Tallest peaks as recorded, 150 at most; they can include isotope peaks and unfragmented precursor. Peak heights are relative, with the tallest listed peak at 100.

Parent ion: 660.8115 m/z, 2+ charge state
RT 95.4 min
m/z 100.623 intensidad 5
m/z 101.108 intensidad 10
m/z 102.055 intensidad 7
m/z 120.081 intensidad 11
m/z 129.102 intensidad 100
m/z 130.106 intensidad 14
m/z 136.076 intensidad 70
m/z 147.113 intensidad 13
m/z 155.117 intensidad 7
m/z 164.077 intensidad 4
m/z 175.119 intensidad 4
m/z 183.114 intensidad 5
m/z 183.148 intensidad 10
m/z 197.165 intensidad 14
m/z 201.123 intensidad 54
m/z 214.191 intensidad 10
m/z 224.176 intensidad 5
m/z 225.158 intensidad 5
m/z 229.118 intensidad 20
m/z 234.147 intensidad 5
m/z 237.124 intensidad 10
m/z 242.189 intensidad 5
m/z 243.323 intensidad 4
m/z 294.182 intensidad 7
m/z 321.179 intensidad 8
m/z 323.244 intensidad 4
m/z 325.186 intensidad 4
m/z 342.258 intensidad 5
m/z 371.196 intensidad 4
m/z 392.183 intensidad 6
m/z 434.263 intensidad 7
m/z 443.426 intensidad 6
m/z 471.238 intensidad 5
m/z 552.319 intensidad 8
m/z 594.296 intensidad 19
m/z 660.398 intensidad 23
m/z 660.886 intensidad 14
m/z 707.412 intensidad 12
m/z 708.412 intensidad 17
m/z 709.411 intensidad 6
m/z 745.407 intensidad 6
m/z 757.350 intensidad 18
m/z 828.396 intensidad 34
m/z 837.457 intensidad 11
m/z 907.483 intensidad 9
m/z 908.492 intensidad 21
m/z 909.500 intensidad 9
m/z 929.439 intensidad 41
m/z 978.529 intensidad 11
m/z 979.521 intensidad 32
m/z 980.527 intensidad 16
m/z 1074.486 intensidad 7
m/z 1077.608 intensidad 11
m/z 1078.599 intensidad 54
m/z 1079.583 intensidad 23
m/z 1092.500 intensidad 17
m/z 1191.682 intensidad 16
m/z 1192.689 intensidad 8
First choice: DLYTAYC[Carbamidomethyl]LSSK
How sure: very strong, 99%
Alternatives: none in contention
Elemental formula: C58H89N13O20S | Monoisotopic mass: 1319.6068 Da | Matched intensity: 50% | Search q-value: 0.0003 | Protein match: Mitochondrial inner membrane i-AAA protease supercomplex subunit MGR3 (MGR3, Q04472) | Protein's organism: Saccharomyces cerevisiae | Residues the ladder does not order: D1-L2
Fragment matches: y1 (147.11), y2 (234.15), y3 (321.18), y4 (434.26), y5 (594.30), y6 (757.35), y7 (828.40), y8 (929.44), y9 (1092.50), b2 (229.12), b3 (392.18), y1-H2O (129.10), y9-H2O (1074.49), a2 (201.12), imm K (101.11), imm Y (136.08), y1-H2O iso1 (130.11)

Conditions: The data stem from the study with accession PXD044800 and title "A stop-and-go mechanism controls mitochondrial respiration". Sample species: Saccharomyces cerevisiae. The sample: material: mitochondria. Enzyme used for proteolysis: trypsin. Spectra were acquired on Orbitrap Exploris 480.